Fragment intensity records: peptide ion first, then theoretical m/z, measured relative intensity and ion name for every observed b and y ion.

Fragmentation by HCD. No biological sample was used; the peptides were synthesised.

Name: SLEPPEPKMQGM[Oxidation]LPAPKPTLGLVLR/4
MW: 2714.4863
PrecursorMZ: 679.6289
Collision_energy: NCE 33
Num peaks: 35
175.119 9 y1
201.123 88 b2
288.203 3 y2
330.166 18 b3
387.271 4 y3
421.271 5 y12^3+
427.219 2 b4
434.784 29 y8^2+
498.832 2 y9^2+
500.355 2 y4
524.271 1 b5
547.358 25 y10^2+
557.377 16 y5
569.671 1 y16^3+
582.877 6 y11^2+
631.403 55 y12^2+
656.049 3 y18^3+
670.461 11 y6
687.945 7 y13^2+
688.400 38 y19^3+
731.415 3 y20^3+
763.766 26 y21^3+
771.509 8 y7
789.974 6 y15^2+
796.117 100 y22^3+
839.131 5 y23^3+
854.003 4 y16^2+
868.561 62 y8
919.523 5 y17^2+
996.656 2 y9
1032.097 12 y19^2+
1093.709 18 y10
1145.145 2 y21^2+
1164.746 3 y11
1261.799 8 y12

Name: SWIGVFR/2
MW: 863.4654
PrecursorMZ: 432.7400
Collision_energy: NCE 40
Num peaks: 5
175.119 100 y1
274.119 26 b2
322.187 13 y2
478.277 45 y4
591.361 54 y5

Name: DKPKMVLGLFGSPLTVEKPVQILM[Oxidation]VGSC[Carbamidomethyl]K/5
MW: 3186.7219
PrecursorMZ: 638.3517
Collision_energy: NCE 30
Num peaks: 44
147.113 32 y1
157.097 16 b4^3+
235.142 7 b4^2+
244.129 29 b2
307.143 17 y2
349.154 18 y6^2+
394.175 14 y3
396.227 21 b11^3+
405.696 25 y7^2+
406.739 4 b7^2+
435.249 4 b8^2+
451.197 88 y4
457.588 7 b13^3+
469.277 9 b4
491.791 25 b9^2+
502.267 5 y13^3+
528.965 6 b15^3+
550.265 88 y5
565.326 31 b10^2+
593.836 21 b11^2+
600.317 17 b5
624.328 31 y11^2+
637.352 94 b12^2+
639.018 97 y17^3+
685.879 11 b13^2+
688.375 14 y12^2+
697.301 100 y6
713.075 7 b20^3+
742.421 29 b14^2+
752.897 17 y13^2+
755.761 28 b21^3+
792.945 11 b15^2+
793.455 30 b22^3+
802.431 27 y14^2+
810.385 33 y7
842.479 19 b16^2+
852.955 72 y15^2+
869.491 20 b8
909.497 19 y16^2+
923.469 13 y8
982.575 15 b9
1133.137 16 b21^2+
1247.649 10 y11
1273.697 10 b12

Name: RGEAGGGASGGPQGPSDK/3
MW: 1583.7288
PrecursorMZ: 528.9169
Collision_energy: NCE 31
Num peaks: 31
147.113 12 y1
262.140 6 y2
264.630 8 b6^2+
293.141 15 b7^2+
328.659 17 b8^2+
343.172 4 b3
349.172 7 y3
364.682 86 y7^2+
372.175 17 b9^2+
393.193 33 y8^2+
400.686 7 b10^2+
414.210 5 b4
421.704 11 y9^2+
429.197 4 b11^2+
446.225 27 y4
465.220 22 y10^2+
471.231 13 b5
503.246 79 y5
528.253 21 b6
570.263 9 b14^2+
585.274 100 b7
586.271 25 y14^2+
631.305 10 y6
656.311 85 b8
728.357 68 y7
743.343 32 b9
785.379 34 y8
800.365 15 b10
842.400 63 y9
857.386 40 b11
929.432 44 y10

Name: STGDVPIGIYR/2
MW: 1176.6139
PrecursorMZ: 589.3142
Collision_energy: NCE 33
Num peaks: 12
175.119 12 y1
189.087 14 b2
338.182 4 y2
359.716 8 y6^2+
361.135 19 b4
460.204 5 b5
508.288 9 y4
621.372 4 y5
718.425 100 y6
817.493 14 y7
932.520 3 y8
989.541 24 y9

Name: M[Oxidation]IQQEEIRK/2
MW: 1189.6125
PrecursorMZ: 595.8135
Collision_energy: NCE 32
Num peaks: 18
147.113 4 y1
261.127 24 b2
303.214 15 y2
389.185 25 b3
401.725 1 y6^2+
416.298 19 y3
465.754 18 y7^2+
517.244 5 b4
522.296 10 y8^2+
522.761 4 b8^2+
545.341 21 y4
646.286 4 b5
674.383 34 y5
775.329 3 b6
802.442 70 y6
888.413 1 b7
930.500 100 y7
1043.584 10 y8

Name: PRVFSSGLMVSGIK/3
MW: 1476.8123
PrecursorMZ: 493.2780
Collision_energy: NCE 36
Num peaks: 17
147.113 54 y1
254.161 16 b2
260.197 8 y2
317.218 19 y3
353.230 6 b3
404.250 77 y4
446.252 20 y9^2+
500.298 6 b4
503.319 69 y5
587.330 9 b5
634.359 85 y6
674.362 7 b6
690.887 21 y13^2+
731.383 100 b7
804.465 7 y8
844.468 31 b8
891.497 52 y9